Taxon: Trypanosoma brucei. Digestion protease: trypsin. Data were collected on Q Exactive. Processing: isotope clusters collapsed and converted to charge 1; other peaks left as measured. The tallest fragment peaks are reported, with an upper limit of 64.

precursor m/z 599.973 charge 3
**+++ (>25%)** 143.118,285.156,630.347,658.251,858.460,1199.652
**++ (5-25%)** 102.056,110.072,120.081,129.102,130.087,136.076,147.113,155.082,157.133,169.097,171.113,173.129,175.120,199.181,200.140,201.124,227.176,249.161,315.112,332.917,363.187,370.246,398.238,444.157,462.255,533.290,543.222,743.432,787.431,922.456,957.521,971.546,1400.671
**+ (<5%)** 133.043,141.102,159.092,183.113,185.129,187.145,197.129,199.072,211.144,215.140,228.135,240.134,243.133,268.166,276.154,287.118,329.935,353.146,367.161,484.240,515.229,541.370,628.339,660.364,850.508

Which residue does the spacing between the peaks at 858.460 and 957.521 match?
The step is 99.061; valine (V) has residue mass 99.068 and matches it.

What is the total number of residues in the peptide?
It contains 17 residues.

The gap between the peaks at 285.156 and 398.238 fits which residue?
Observed difference: 113.082. Matching residue: leucine or isoleucine (L/I). Residue mass: 113.084.

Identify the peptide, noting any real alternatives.
1. GINLPGC(+57.02)EVDLPAVSEK	99%

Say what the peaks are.
m/z 147.11: y1+
m/z 276.15: y2+
m/z 363.19: y3+
m/z 462.26: y4+
m/z 533.29: y5+
m/z 630.35: y6+
m/z 743.43: y7+
m/z 858.46: y8+
m/z 957.52: y9+
m/z 1400.67: y13+
m/z 171.11: b2+
m/z 285.16: b3+
m/z 398.24: b4+
m/z 129.10: y1-H2O+
m/z 130.09: y1-NH3+
m/z 922.46: b9-H2O+
m/z 143.12: a2+
m/z 370.25: a4+
m/z 141.10: internal PA-CO
m/z 155.08: internal PG
m/z 169.10: internal PA
m/z 200.14: internal IN-CO
m/z 211.14: internal LP
m/z 228.14: internal IN
m/z 268.17: internal LPG
m/z 315.11: internal PGC(+57.02)
m/z 444.16: internal PGC(+57.02)E
m/z 484.24: internal PAVSE
m/z 543.22: internal PGC(+57.02)EV
m/z 658.25: internal PGC(+57.02)EVD
m/z 102.06: Imm-E
m/z 133.04: Imm-C(cam)

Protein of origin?
Pyruvate kinase 1 (PYK1, P30615), residues 177 to 193; number of other genes with the same peptide: 1.

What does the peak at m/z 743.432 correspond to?
That peak, m/z 743.432, is y7+: the last 7 residues (LPAVSEK), charge 1+.

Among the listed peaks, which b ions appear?
b2, b3 and b4.